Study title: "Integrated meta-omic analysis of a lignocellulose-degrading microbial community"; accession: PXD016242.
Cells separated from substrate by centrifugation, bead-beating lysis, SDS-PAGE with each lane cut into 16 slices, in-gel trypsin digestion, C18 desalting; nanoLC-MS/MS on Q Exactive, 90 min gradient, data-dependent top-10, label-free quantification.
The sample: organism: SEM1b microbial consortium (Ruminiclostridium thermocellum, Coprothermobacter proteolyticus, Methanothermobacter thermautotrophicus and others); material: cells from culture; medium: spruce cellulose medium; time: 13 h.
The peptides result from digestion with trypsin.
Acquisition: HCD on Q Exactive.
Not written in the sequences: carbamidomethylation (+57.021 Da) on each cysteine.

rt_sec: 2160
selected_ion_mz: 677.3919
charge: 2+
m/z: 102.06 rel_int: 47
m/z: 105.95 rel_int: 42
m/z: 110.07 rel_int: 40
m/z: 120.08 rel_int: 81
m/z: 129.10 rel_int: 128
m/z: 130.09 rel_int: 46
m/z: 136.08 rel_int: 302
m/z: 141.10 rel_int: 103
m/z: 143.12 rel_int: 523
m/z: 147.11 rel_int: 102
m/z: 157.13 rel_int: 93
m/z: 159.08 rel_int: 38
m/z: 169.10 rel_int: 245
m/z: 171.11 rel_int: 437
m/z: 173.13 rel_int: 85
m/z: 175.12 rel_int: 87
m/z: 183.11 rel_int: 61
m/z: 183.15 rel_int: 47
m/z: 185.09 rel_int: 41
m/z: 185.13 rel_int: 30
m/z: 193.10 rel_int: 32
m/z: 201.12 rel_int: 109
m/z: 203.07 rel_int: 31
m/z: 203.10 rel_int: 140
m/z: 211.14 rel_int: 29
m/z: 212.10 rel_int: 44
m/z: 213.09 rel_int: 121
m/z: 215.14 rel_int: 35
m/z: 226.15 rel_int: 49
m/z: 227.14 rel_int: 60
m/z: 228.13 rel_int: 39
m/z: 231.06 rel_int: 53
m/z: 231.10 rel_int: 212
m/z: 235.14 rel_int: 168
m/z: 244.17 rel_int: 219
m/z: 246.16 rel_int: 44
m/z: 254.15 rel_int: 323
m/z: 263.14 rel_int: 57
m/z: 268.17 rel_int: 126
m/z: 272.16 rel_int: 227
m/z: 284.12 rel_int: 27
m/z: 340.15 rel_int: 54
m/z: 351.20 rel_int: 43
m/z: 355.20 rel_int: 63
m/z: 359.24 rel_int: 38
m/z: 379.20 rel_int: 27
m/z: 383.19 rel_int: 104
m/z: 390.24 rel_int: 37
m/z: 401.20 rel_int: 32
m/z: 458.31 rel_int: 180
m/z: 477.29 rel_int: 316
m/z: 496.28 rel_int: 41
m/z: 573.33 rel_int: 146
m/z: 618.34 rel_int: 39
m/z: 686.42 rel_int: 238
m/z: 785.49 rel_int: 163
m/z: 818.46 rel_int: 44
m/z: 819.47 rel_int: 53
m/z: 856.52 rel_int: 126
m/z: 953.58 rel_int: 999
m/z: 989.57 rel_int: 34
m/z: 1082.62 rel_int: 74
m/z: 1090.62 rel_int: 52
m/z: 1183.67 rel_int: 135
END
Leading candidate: AVTEPAVLDVIAR
Reliability: secure
Mods: none; Chemical formula: C60H104N16O19; Precursor error: +2.1 ppm; Cleavages seen: 11 of 12; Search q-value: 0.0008; Source protein: Orotate phosphoribosyltransferase (pyrE, O27888); Residues: 45-57; Species: Methanothermobacter thermautotrophicus
Explained peaks: 175.12: y1 | 246.16: y2 | 359.24: y3 | 458.31: y4 | 573.33: y5 | 686.42: y6 | 785.49: y7 | 856.52: y8 | 953.58: y9 | 477.29: y9(2+) | 1082.62: y10 | 1183.67: y11 | 171.11: b2 | 272.16: b3 | 401.20: b4 | 254.15: b3-18 | 383.19: b4-18 | 1090.62: b11-18 | 143.12: a2 | 244.17: a3 | 141.10: int(PA-28) | 157.13: int(IA-28) | 169.10: int(PA) | 173.13: int(VT-28) | 183.11: int(VT-18) | 185.13: int(IA) | 201.12: int(VT) | 203.10: int(TE-28) | 213.09: int(TE-18) | 231.10: int(TE) | 268.17: int(PAV) | 496.28: int(PAVLD) | 102.06: E immonium